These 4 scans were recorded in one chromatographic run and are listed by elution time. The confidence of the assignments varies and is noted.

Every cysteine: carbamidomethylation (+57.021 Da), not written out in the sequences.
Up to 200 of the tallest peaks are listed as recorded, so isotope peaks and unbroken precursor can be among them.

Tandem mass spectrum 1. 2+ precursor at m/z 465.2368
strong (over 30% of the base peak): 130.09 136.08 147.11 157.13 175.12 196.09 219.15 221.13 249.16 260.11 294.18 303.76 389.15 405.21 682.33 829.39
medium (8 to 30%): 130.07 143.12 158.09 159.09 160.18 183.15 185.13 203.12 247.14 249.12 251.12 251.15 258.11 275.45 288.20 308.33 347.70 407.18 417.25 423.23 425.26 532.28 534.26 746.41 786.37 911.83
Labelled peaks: -
Call: not identified

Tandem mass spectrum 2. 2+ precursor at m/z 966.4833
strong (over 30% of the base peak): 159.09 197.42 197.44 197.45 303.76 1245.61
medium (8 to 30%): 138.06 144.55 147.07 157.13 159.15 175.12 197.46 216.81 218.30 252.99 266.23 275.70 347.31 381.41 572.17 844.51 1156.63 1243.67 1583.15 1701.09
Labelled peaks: -
Call: unknown

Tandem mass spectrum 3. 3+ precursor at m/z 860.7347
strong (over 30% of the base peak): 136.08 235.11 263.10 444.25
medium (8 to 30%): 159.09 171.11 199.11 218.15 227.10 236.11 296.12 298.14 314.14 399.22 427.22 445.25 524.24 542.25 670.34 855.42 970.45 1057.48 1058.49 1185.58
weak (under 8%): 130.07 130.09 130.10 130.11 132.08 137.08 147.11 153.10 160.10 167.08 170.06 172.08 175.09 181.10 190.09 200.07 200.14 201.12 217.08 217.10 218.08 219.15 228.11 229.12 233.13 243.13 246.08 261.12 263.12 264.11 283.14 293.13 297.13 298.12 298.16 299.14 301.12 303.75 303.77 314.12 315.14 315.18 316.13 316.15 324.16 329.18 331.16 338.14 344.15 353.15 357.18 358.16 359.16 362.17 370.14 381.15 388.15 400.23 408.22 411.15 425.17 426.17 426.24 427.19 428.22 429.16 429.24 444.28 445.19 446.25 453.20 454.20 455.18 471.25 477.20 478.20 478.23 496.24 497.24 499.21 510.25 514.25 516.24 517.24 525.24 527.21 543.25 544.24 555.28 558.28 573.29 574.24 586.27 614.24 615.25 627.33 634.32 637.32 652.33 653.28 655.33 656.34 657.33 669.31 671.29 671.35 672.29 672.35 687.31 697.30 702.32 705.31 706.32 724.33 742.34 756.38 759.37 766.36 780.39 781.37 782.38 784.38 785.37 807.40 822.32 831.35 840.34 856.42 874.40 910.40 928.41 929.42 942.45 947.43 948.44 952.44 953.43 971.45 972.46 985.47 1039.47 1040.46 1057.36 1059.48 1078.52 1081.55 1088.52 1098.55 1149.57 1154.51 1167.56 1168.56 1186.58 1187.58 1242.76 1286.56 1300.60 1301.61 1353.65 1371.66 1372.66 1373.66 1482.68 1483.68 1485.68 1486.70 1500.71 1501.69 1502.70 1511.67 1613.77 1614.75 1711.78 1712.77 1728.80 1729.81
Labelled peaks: -
Call: unassigned

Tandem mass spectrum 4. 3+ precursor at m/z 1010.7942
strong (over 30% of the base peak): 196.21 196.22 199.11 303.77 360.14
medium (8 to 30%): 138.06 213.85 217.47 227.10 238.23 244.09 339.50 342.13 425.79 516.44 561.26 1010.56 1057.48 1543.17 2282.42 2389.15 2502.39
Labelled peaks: -
Call: unassigned

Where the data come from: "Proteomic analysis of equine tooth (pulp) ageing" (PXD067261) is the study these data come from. The sample was obtained from Equus caballus. Sample conditions: material: dental pulp of cheek tooth; extract: guanidine hydrochloride extract. Cleaved with trypsin. Acquisition was done on Q Exactive HF.